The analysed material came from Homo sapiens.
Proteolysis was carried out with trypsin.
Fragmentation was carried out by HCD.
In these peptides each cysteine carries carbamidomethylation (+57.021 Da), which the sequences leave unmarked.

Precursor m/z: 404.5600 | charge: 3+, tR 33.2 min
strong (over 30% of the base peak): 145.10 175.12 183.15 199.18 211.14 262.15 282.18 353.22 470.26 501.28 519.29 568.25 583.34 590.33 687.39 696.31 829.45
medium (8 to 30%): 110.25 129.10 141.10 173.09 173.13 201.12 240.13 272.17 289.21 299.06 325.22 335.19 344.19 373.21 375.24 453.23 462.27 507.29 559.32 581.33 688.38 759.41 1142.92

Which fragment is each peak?
ion	m/z
a2	145.10
b2	173.09
y1	175.12
int AAP	240.13
y2	262.15
int PLA	282.18
y7-H2O^2	335.19
y7^2	344.19
int PLAA	353.22
y3	375.24
y4	462.27
y5-H2O	501.28
b6-H2O	507.29
y5	519.29
y6	590.33
y9	829.45

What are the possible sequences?
1. ATPLAAPAGSLSR (0.90)

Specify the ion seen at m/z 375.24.
m/z 375.24 is assigned as y3, that is, the last 3 residues (LSR), charge 1+.